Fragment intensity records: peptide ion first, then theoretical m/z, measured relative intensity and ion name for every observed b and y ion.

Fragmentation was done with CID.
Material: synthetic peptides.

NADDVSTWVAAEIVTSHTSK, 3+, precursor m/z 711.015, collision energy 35
1372.638 ... 0.3 [b(13)]
1259.554 ... 0.1 [b(12)]
1143.600 ... 1.1 [y(11)]
1072.563 ... 1.0 [y(10)]
1059.474 ... 0.2 [b(10)]
1008.997 ... 4.9 [y(19)²⁺]
1001.526 ... 2.2 [y(9)]
988.437 ... 0.1 [b(9)]
949.450 ... 0.5 [b(18)²⁺]
915.965 ... 59.4 [y(17)²⁺]
898.926 ... 1.2 [b(17)²⁺]
889.369 ... 0.8 [b(8)]
872.484 ... 1.0 [y(8)]
808.918 ... 100.0 [y(15)²⁺]
765.402 ... 14.3 [y(14)²⁺]
759.400 ... 2.7 [y(7)]
703.289 ... 3.3 [b(7)]
660.331 ... 3.0 [y(6)]
621.838 ... 3.6 [y(12)²⁺]
602.242 ... 2.0 [b(6)]
572.304 ... 1.5 [y(11)²⁺]
559.283 ... 2.1 [y(5)]
536.785 ... 0.2 [y(10)²⁺]
515.210 ... 10.0 [b(5)]
501.267 ... 0.6 [y(9)²⁺]
472.251 ... 0.9 [y(4)]
436.745 ... 0.3 [y(8)²⁺]
416.141 ... 6.5 [b(4)]
380.203 ... 0.2 [y(7)²⁺]
335.193 ... 0.2 [y(3)]
301.114 ... 1.6 [b(3)]
236.629 ... 0.1 [y(4)²⁺]
234.145 ... 0.5 [y(2)]

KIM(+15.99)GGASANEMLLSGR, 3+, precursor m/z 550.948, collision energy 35
1219.581 ... 1.1 [b(12)]
1205.594 ... 6.5 [y(12)]
1106.497 ... 4.6 [b(11)]
1077.536 ... 0.3 [y(10)]
990.504 ... 0.1 [y(9)]
975.456 ... 11.5 [b(10)]
919.467 ... 1.9 [y(8)]
846.414 ... 5.1 [b(9)]
805.424 ... 4.6 [y(7)]
761.871 ... 27.3 [y(15)²⁺]
738.863 ... 8.5 [b(15)²⁺]
732.371 ... 11.5 [b(8)]
710.352 ... 60.6 [b(14)²⁺]
705.329 ... 20.3 [y(14)²⁺]
676.381 ... 22.5 [y(6)]
666.836 ... 71.6 [b(13)²⁺]
661.334 ... 4.1 [b(7)]
631.812 ... 5.1 [y(13)²⁺]
610.294 ... 97.7 [b(12)²⁺]
603.301 ... 4.0 [y(12)²⁺]
574.302 ... 4.4 [b(6)]
553.752 ... 1.0 [b(11)²⁺]
545.341 ... 96.6 [y(5)]
539.271 ... 38.1 [y(10)²⁺]
503.265 ... 8.4 [b(5)]
495.755 ... 4.2 [y(9)²⁺]
488.232 ... 48.7 [b(10)²⁺]
460.237 ... 12.3 [y(8)²⁺]
446.243 ... 4.8 [b(4)]
432.257 ... 100.0 [y(4)]
423.711 ... 7.0 [b(9)²⁺]
403.215 ... 5.0 [y(7)²⁺]
389.222 ... 4.1 [b(3)]
366.689 ... 2.3 [b(8)²⁺]
338.694 ... 9.8 [y(6)²⁺]
319.172 ... 58.0 [y(3)]
273.174 ... 5.0 [y(5)²⁺]
252.136 ... 0.8 [b(5)²⁺]
242.186 ... 3.1 [b(2)]
232.140 ... 23.0 [y(2)]
216.632 ... 1.6 [y(4)²⁺]
195.114 ... 0.3 [b(3)²⁺]
175.119 ... 6.7 [y(1)]

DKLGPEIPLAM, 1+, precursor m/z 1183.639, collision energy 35
1068.612 ... 30.1 [y(10)]
1034.588 ... 58.1 [b(10)]
963.551 ... 20.2 [b(9)]
940.517 ... 5.1 [y(9)]
850.467 ... 4.2 [b(8)]
827.433 ... 9.5 [y(8)]
770.412 ... 6.3 [y(7)]
753.414 ... 100.0 [b(7)]
673.359 ... 0.2 [y(6)]
640.330 ... 13.3 [b(6)]
544.316 ... 2.4 [y(5)]
511.287 ... 0.5 [b(5)]
431.232 ... 10.0 [y(4)]
414.235 ... 0.8 [b(4)]
357.213 ... 1.1 [b(3)]
334.180 ... 0.1 [y(3)]

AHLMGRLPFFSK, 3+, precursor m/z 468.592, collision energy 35
1170.624 ... 0.1 [b(10)]
1082.582 ... 0.2 [y(9)]
1023.556 ... 0.5 [b(9)]
951.541 ... 0.7 [y(8)]
894.520 ... 0.1 [y(7)]
779.435 ... 1.0 [b(7)]
738.419 ... 1.3 [y(6)]
666.866 ... 1.7 [y(11)²⁺]
666.350 ... 1.7 [b(6)]
629.332 ... 13.4 [b(11)²⁺]
625.334 ... 4.2 [y(5)]
598.336 ... 100.0 [y(10)²⁺]
585.816 ... 6.5 [b(10)²⁺]
541.794 ... 29.1 [y(9)²⁺]
528.282 ... 0.8 [y(4)]
512.281 ... 4.2 [b(9)²⁺]
510.249 ... 0.2 [b(5)]
476.274 ... 4.4 [y(8)²⁺]
453.228 ... 2.9 [b(4)]
447.763 ... 0.3 [y(7)²⁺]
438.747 ... 2.4 [b(8)²⁺]
390.221 ... 2.3 [b(7)²⁺]
381.213 ... 1.8 [y(3)]
369.713 ... 0.2 [y(6)²⁺]
333.679 ... 2.6 [b(6)²⁺]
322.187 ... 12.5 [b(3)]
313.171 ... 1.3 [y(5)²⁺]
234.145 ... 2.4 [y(2)]
227.118 ... 0.2 [b(4)²⁺]
209.103 ... 31.3 [b(2)]
147.113 ... 1.0 [y(1)]

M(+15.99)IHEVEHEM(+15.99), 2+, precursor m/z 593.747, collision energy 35
1039.451 ... 2.2 [y(8)]
1021.441 ... 14.0 [b(8)]
926.367 ... 44.9 [y(7)]
892.398 ... 22.2 [b(7)]
789.308 ... 31.9 [y(6)]
755.339 ... 19.8 [b(6)]
660.266 ... 19.7 [y(5)]
626.297 ... 12.7 [b(5)]
527.228 ... 15.0 [b(4)]
520.229 ... 9.8 [y(8)²⁺]
511.224 ... 58.1 [b(8)²⁺]
463.687 ... 100.0 [y(7)²⁺]
446.703 ... 25.3 [b(7)²⁺]
432.155 ... 27.8 [y(3)]
398.186 ... 17.8 [b(3)]
395.158 ... 0.1 [y(6)²⁺]
378.173 ... 1.2 [b(6)²⁺]
295.096 ... 7.4 [y(2)]
281.102 ... 0.1 [y(4)²⁺]
264.118 ... 0.1 [b(4)²⁺]
261.127 ... 5.4 [b(2)]
166.053 ... 0.1 [y(1)]

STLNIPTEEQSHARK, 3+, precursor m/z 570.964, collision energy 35
1295.670 ... 0.1 [y(11)]
1182.586 ... 0.2 [y(10)]
1113.542 ... 0.1 [b(10)]
1085.533 ... 0.1 [y(9)]
985.484 ... 0.1 [b(9)]
856.441 ... 1.3 [b(8)]
812.426 ... 1.3 [y(14)²⁺]
782.889 ... 1.9 [b(14)²⁺]
761.902 ... 98.3 [y(13)²⁺]
727.398 ... 0.4 [b(7)]
726.401 ... 1.0 [y(6)]
705.360 ... 89.3 [y(12)²⁺]
704.839 ... 0.6 [b(13)²⁺]
669.320 ... 0.3 [b(12)²⁺]
648.339 ... 33.4 [y(11)²⁺]
626.351 ... 0.5 [b(6)]
598.342 ... 0.5 [y(5)]
591.797 ... 100.0 [y(10)²⁺]
543.270 ... 3.5 [y(9)²⁺]
529.298 ... 14.7 [b(5)]
511.310 ... 4.9 [y(4)]
492.746 ... 0.7 [y(8)²⁺]
428.225 ... 1.3 [y(7)²⁺]
416.214 ... 4.6 [b(4)]
374.251 ... 0.4 [y(3)]
363.704 ... 0.8 [y(6)²⁺]
303.214 ... 0.7 [y(2)]
302.171 ... 1.2 [b(3)]
299.675 ... 0.4 [y(5)²⁺]
256.159 ... 1.6 [y(4)²⁺]
189.087 ... 4.8 [b(2)]
187.629 ... 0.5 [y(3)²⁺]

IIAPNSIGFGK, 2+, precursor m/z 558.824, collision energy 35
1003.557 ... 1.7 [y(10)]
970.536 ... 0.5 [b(10)]
913.514 ... 3.0 [b(9)]
890.473 ... 100.0 [y(9)]
819.436 ... 66.7 [y(8)]
766.446 ... 0.8 [b(8)]
722.383 ... 1.3 [y(7)]
709.424 ... 2.0 [b(7)]
608.340 ... 1.0 [y(6)]
596.340 ... 0.6 [b(6)]
521.308 ... 0.8 [y(5)]
509.308 ... 0.4 [b(5)]
502.282 ... 2.2 [y(10)²⁺]
445.740 ... 51.5 [y(9)²⁺]
410.222 ... 9.7 [y(8)²⁺]
408.224 ... 3.3 [y(4)]
395.265 ... 0.1 [b(4)]
351.203 ... 0.7 [y(3)]
298.213 ... 22.1 [b(3)]
227.175 ... 31.0 [b(2)]
204.134 ... 1.3 [y(2)]

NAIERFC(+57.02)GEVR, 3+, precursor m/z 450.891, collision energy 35
948.436 ... 0.1 [b(8)]
767.350 ... 0.4 [y(6)]
731.383 ... 0.1 [b(6)]
620.282 ... 1.5 [y(5)]
618.811 ... 4.3 [y(10)²⁺]
588.777 ... 0.4 [b(10)²⁺]
583.293 ... 100.0 [y(9)²⁺]
539.243 ... 1.2 [b(9)²⁺]
526.751 ... 46.4 [y(8)²⁺]
474.721 ... 0.1 [b(8)²⁺]
462.229 ... 2.8 [y(7)²⁺]
460.251 ... 2.5 [y(4)]
428.214 ... 0.9 [b(4)]
403.230 ... 0.1 [y(3)]
384.179 ... 0.6 [y(6)²⁺]
366.195 ... 0.5 [b(6)²⁺]
310.645 ... 0.6 [y(5)²⁺]
299.171 ... 8.4 [b(3)]
292.661 ... 0.2 [b(5)²⁺]
274.187 ... 1.5 [y(2)]
230.629 ... 0.1 [y(4)²⁺]
202.119 ... 0.1 [y(3)²⁺]
186.087 ... 7.1 [b(2)]
175.119 ... 0.9 [y(1)]

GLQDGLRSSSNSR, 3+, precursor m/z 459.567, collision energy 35
914.469 ... 0.1 [b(9)]
827.437 ... 0.1 [b(8)]
740.405 ... 0.3 [b(7)]
660.337 ... 0.1 [y(12)²⁺]
637.290 ... 3.3 [y(6)]
603.795 ... 100.0 [y(11)²⁺]
584.304 ... 1.0 [b(6)]
558.276 ... 0.9 [b(11)²⁺]
550.258 ... 0.9 [y(5)]
539.765 ... 23.9 [y(10)²⁺]
501.254 ... 0.9 [b(10)²⁺]
482.252 ... 9.8 [y(9)²⁺]
471.220 ... 0.5 [b(5)]
463.226 ... 0.1 [y(4)]
453.741 ... 11.2 [y(8)²⁺]
414.222 ... 3.9 [b(8)²⁺]
414.198 ... 3.9 [b(4)]
397.199 ... 13.9 [y(7)²⁺]
376.194 ... 1.1 [y(3)]
370.706 ... 5.0 [b(7)²⁺]
319.149 ... 0.4 [y(6)²⁺]
299.171 ... 3.3 [b(3)]
275.633 ... 0.1 [y(5)²⁺]
262.151 ... 0.3 [y(2)]
232.117 ... 0.3 [y(4)²⁺]
175.119 ... 0.7 [y(1)]
171.113 ... 7.8 [b(2)]

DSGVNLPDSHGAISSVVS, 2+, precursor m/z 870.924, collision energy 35
1635.797 ... 0.1 [b(17)]
1538.781 ... 0.3 [y(16)]
1536.729 ... 2.7 [b(16)]
1481.759 ... 0.2 [y(15)]
1437.661 ... 2.7 [b(15)]
1382.691 ... 4.6 [y(14)]
1350.628 ... 4.3 [b(14)]
1268.648 ... 3.2 [y(13)]
1263.596 ... 18.2 [b(13)]
1155.564 ... 26.0 [y(12)]
1150.512 ... 5.9 [b(12)]
1079.475 ... 0.6 [b(11)]
1058.511 ... 0.9 [y(11)]
1022.454 ... 1.3 [b(10)]
943.484 ... 2.0 [y(10)]
885.395 ... 0.2 [b(9)]
856.452 ... 1.0 [y(9)]
818.402 ... 100.0 [b(17)²⁺]
813.410 ... 0.9 [y(17)²⁺]
798.363 ... 1.1 [b(8)]
768.868 ... 47.3 [b(16)²⁺]
719.393 ... 8.0 [y(8)]
719.334 ... 8.0 [b(15)²⁺]
691.849 ... 1.4 [y(14)²⁺]
683.336 ... 0.8 [b(7)]
675.818 ... 3.5 [b(14)²⁺]
662.372 ... 0.6 [y(7)]
632.302 ... 4.2 [b(13)²⁺]
591.335 ... 1.5 [y(6)]
586.283 ... 11.1 [b(6)]
578.286 ... 0.2 [y(12)²⁺]
575.760 ... 0.6 [b(12)²⁺]
540.241 ... 0.4 [b(11)²⁺]
511.731 ... 0.2 [b(10)²⁺]
478.251 ... 2.7 [y(5)]
473.199 ... 1.3 [b(5)]
472.246 ... 0.3 [y(10)²⁺]
391.219 ... 0.8 [y(4)]
359.156 ... 1.4 [b(4)]
304.187 ... 0.4 [y(3)]
260.088 ... 0.2 [b(3)]

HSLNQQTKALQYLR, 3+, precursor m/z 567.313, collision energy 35
1475.833 ... 0.1 [y(12)]
1362.749 ... 0.1 [y(11)]
1249.665 ... 0.1 [b(11)]
1248.706 ... 0.1 [y(10)]
1121.606 ... 0.7 [b(10)]
1120.647 ... 0.7 [y(9)]
1008.522 ... 0.1 [b(9)]
992.589 ... 3.6 [y(8)]
937.485 ... 1.7 [b(8)]
891.541 ... 6.0 [y(7)]
809.390 ... 6.0 [b(7)]
781.936 ... 55.0 [y(13)²⁺]
763.446 ... 29.8 [y(6)]
763.410 ... 29.8 [b(13)²⁺]
738.420 ... 32.4 [y(12)²⁺]
708.342 ... 5.9 [b(6)]
706.868 ... 1.6 [b(12)²⁺]
692.409 ... 15.6 [y(5)]
681.878 ... 7.9 [y(11)²⁺]
625.336 ... 2.4 [b(11)²⁺]
580.284 ... 5.1 [b(5)]
579.325 ... 10.0 [y(4)]
561.307 ... 100.0 [b(10)²⁺]
504.765 ... 4.9 [b(9)²⁺]
496.798 ... 4.9 [y(8)²⁺]
469.246 ... 1.1 [b(8)²⁺]
452.225 ... 4.8 [b(4)]
451.266 ... 6.9 [y(3)]
446.274 ... 2.2 [y(7)²⁺]
405.199 ... 1.8 [b(7)²⁺]
382.227 ... 1.1 [y(6)²⁺]
354.675 ... 0.5 [b(6)²⁺]
346.708 ... 0.8 [y(5)²⁺]
338.182 ... 1.5 [b(3)]
290.646 ... 3.9 [b(5)²⁺]
290.166 ... 3.9 [y(4)²⁺]
288.203 ... 1.0 [y(2)]
226.137 ... 1.4 [y(3)²⁺]
225.098 ... 6.5 [b(2)]
175.119 ... 1.6 [y(1)]
169.595 ... 0.1 [b(3)²⁺]

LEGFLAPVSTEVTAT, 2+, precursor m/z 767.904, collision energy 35
1415.742 ... 0.7 [b(14)]
1344.705 ... 7.3 [b(13)]
1292.673 ... 0.4 [y(13)]
1243.657 ... 11.8 [b(12)]
1235.652 ... 0.5 [y(12)]
1144.589 ... 3.7 [b(11)]
1088.583 ... 2.8 [y(11)]
1015.546 ... 2.3 [b(10)]
975.499 ... 13.7 [y(10)]
914.498 ... 3.3 [b(9)]
904.462 ... 100.0 [y(9)]
827.466 ... 16.0 [b(8)]
807.409 ... 0.9 [y(8)]
728.398 ... 2.9 [b(7)]
708.341 ... 43.1 [y(7)]
631.345 ... 95.6 [b(6)]
621.309 ... 1.9 [y(6)]
560.308 ... 15.1 [b(5)]
520.261 ... 1.4 [y(5)]
447.224 ... 4.6 [b(4)]
391.219 ... 1.1 [y(4)]
300.155 ... 1.2 [b(3)]
292.150 ... 1.8 [y(3)]
243.134 ... 0.6 [b(2)]

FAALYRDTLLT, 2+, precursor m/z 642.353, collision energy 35
1164.641 ... 7.0 [b(10)]
1136.631 ... 0.3 [y(10)]
1065.594 ... 6.3 [y(9)]
1051.557 ... 54.6 [b(9)]
994.557 ... 3.8 [y(8)]
938.473 ... 9.1 [b(8)]
881.473 ... 15.3 [y(7)]
837.425 ... 1.9 [b(7)]
722.398 ... 4.6 [b(6)]
718.409 ... 6.2 [y(6)]
582.824 ... 100.0 [b(10)²⁺]
568.819 ... 29.2 [y(10)²⁺]
566.297 ... 3.2 [b(5)]
562.308 ... 1.2 [y(5)]
533.301 ... 3.4 [y(9)²⁺]
526.282 ... 39.3 [b(9)²⁺]
497.782 ... 0.5 [y(8)²⁺]
469.740 ... 1.5 [b(8)²⁺]
447.281 ... 0.5 [y(4)]
419.216 ... 0.3 [b(7)²⁺]
403.234 ... 3.3 [b(4)]
361.703 ... 0.1 [b(6)²⁺]
346.234 ... 1.4 [y(3)]
290.150 ... 4.4 [b(3)]
233.150 ... 6.6 [y(2)]
219.113 ... 3.2 [b(2)]